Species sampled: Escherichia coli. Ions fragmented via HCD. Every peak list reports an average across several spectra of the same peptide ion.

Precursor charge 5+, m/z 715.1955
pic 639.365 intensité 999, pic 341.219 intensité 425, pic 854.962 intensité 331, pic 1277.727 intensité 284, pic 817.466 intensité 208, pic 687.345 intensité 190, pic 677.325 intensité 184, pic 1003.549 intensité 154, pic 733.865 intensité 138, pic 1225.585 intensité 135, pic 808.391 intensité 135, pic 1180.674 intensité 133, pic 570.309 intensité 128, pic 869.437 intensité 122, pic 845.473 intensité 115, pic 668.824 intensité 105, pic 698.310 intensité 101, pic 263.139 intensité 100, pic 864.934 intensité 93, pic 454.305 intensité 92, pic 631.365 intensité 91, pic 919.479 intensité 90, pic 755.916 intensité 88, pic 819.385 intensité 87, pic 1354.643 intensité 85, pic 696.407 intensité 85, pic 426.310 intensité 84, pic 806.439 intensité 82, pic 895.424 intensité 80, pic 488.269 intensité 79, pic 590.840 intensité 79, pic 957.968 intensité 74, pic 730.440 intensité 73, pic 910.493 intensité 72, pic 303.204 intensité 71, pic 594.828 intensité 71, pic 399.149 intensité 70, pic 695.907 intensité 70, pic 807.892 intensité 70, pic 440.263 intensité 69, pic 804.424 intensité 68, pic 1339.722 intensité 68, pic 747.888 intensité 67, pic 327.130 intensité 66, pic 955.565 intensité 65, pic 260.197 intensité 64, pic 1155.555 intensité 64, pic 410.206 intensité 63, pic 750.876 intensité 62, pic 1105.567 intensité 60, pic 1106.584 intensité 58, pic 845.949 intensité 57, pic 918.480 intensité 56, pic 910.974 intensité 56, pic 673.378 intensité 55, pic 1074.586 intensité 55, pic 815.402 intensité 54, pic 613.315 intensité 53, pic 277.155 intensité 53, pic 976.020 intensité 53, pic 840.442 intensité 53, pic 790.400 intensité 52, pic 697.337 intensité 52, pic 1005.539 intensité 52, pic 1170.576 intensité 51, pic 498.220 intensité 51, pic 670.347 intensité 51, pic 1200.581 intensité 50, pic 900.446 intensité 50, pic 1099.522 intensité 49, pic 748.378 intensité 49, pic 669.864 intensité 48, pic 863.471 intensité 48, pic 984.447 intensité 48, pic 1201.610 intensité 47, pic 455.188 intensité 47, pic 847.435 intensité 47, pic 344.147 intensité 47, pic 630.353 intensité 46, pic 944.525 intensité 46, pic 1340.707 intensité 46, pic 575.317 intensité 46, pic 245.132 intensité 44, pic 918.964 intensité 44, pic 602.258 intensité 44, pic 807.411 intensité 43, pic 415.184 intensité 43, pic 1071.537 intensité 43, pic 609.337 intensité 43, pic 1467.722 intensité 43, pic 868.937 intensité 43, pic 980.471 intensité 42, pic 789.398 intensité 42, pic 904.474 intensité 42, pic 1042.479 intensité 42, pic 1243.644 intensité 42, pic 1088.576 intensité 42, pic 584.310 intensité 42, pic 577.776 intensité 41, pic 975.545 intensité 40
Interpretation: IINIPSAEAARGEDGLAQLYVLPPQSTLTIHVGK 0.90
Taxon: Escherichia coli
Residues whose order the peaks leave open: I1-N3, P5-G15, A17-V21, P24-Q25, S26-I30, V32-K34
What each peak is:
303.204,y3
341.219,b3
410.206,internal PPQS
415.184,internal EDGL
426.310,a4
440.263,y4
454.305,b4
590.840,y11++
639.365,y12++
695.907,y13++
696.407,y13++ isotope
747.888,b15++
748.378,b15++ isotope
804.424,b16++
955.565,y9
1180.674,y11
1277.727,y12